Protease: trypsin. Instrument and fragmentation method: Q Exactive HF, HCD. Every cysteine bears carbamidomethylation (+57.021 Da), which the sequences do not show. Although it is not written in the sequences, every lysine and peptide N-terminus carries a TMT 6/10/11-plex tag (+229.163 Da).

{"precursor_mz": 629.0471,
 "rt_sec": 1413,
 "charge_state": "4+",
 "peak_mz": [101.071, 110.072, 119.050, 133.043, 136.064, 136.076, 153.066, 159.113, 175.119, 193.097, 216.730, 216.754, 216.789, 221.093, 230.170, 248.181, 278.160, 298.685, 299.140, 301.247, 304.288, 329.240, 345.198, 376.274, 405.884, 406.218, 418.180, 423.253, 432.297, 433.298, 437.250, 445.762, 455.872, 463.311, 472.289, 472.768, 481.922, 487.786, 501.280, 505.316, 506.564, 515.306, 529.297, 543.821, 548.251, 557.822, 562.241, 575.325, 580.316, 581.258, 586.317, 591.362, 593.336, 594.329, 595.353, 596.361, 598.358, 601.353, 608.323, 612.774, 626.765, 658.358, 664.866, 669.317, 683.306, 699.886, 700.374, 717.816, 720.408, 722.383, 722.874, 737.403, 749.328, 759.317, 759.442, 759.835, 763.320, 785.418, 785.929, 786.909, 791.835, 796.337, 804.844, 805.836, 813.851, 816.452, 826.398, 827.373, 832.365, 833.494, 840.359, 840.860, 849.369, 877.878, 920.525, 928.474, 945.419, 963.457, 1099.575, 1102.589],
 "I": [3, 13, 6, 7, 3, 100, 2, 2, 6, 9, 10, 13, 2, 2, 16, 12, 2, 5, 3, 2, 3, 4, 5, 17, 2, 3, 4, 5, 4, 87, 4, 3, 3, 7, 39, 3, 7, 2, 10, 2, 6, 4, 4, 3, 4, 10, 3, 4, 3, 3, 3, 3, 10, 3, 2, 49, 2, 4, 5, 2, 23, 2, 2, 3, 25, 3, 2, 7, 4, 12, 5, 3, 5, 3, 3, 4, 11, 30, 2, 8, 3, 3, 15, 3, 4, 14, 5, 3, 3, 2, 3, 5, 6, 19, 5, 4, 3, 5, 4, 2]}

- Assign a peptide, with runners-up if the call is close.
  DHTAGDHCELCTAGYYGK (0.99)

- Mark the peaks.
  376.274 = y1 +K; 433.298 = y2 +G; 596.361 = y3 +Y; 298.685 = y3 2+; 816.452 = y5 +GY; 345.198 = b1 +D; 826.398 = b6; 963.457 = b7 +H; 562.241 = b8 2+ +C; 626.765 = b9 2+ +E; 418.180 = b9 3+; 683.306 = b10 2+ +L; 455.872 = b10 3+; 763.320 = b11 2+ +C; 813.851 = b12 2+ +T; 849.369 = b13 2+ +A; 877.878 = b14 2+ +G; 804.844 = b12-H2O 2+; 840.359 = b13-H2O 2+; 193.097 = int GY-CO; 221.093 = int GY; 110.072 = Imm-H; 133.043 = Imm-C(cam); 136.076 = Imm-Y; 230.170 = intact tag; 840.860 = b13-H2O 2+ iso1

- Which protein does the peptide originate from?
  Basement membrane-specific heparan sulfate proteoglycan core protein (Lama1, D4A409), residues 1431 to 1448 (shared; other genes: 1).